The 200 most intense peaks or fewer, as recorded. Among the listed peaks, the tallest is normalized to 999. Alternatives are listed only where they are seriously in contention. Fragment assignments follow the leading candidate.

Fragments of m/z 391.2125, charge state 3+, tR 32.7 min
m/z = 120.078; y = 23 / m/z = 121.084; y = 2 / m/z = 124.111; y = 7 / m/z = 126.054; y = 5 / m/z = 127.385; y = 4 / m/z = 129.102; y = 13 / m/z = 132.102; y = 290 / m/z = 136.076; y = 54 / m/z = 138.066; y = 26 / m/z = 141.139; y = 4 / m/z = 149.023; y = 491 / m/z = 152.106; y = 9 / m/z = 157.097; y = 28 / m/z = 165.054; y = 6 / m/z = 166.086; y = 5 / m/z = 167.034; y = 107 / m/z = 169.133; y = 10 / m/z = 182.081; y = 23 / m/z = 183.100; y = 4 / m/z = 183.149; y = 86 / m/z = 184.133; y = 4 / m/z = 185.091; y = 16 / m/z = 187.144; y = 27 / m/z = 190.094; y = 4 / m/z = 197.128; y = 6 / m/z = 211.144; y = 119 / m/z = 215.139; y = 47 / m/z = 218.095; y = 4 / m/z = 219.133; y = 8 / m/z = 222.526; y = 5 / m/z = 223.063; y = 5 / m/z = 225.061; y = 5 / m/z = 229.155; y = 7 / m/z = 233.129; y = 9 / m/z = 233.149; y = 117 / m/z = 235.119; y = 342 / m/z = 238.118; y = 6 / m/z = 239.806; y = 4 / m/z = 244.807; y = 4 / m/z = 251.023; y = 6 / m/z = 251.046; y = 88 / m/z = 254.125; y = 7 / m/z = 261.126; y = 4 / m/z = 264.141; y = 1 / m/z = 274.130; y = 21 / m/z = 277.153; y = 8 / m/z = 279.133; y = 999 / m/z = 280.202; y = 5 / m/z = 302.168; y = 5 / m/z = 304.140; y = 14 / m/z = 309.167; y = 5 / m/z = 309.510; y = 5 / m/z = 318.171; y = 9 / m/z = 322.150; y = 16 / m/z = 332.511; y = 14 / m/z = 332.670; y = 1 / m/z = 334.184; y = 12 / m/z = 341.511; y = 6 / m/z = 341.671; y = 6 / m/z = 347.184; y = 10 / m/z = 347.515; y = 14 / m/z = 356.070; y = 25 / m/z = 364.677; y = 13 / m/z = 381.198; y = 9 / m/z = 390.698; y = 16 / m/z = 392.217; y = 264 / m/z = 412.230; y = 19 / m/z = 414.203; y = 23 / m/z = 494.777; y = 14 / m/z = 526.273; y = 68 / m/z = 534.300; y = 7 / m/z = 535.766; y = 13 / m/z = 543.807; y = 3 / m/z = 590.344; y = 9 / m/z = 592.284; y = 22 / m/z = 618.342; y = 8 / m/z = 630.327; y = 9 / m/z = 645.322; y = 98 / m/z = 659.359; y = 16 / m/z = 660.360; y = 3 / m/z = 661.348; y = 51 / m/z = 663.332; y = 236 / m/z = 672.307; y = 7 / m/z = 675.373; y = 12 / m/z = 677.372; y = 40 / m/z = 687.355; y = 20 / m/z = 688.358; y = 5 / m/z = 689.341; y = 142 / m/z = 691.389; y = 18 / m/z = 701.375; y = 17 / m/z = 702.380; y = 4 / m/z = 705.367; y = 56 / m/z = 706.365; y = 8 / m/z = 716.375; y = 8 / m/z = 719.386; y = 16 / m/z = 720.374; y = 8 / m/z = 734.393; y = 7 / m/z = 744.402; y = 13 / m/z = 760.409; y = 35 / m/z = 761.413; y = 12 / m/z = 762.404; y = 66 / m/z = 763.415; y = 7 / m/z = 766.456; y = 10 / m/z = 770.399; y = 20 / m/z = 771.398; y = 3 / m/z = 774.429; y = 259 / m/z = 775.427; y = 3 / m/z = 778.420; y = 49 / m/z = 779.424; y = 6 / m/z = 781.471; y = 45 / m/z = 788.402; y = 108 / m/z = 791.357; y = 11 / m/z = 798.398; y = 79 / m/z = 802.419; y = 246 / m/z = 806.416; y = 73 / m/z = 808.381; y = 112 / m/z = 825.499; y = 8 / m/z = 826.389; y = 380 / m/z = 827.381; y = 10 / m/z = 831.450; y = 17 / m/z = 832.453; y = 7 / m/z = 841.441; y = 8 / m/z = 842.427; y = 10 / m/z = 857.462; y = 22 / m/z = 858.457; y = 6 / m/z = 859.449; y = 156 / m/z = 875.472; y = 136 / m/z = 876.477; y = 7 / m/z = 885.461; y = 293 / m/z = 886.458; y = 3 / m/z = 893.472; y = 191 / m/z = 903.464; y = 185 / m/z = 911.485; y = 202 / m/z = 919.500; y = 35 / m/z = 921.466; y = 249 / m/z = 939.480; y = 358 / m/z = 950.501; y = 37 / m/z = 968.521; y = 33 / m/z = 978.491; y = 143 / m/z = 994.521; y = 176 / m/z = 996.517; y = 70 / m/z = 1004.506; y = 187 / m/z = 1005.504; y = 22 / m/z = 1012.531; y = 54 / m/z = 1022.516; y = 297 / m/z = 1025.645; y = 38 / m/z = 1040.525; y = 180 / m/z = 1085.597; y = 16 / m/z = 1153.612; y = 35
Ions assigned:
- 132.102: y1
- 136.076: imm. Y
- 215.139: y2-H2O
- 233.149: y2
- 235.119: b2
- 304.140: b3-H2O
- 322.150: b3
- 526.273: internal-PSANR
- 534.300: internal-RYLT
- 645.322: b6-H2O
- 663.332: b6
- 762.404: y6-NH3
- 798.398: a7
- 808.381: b7-H2O
- 826.389: b7
- 911.485: a8
- 919.500: y8-H2O
- 921.466: b8-H2O
- 939.480: b8
- 1012.531: a9
- 1022.516: b9-H2O
- 1040.525: b9
Best hit: HPSANRYLTL, firm, 99%
Calculated mass: 1170.6146 Da | Error: +0.9 ppm | Share of listed intensity explained: 36% | Backbone bonds with an ion: 6 of 9 | Protein's organism: Homo sapiens | Measured neutral mass: 1170.616 Da | Stretches of unproven order: H1-P2, A4-R6

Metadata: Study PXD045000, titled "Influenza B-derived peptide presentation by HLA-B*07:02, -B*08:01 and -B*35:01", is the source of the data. The sample derives from Homo sapiens. Sample conditions: strain: C1R.B*07:02; material: B-lymphoblastoid cells; genotype: transfected with HLA-B*07:02; treatment: uninfected; extract: HLA class I peptides immunopurified with W6/32 antibody; fraction: pool 8. No digest: the peptides were measured without adding a protease. Recorded on Q Exactive.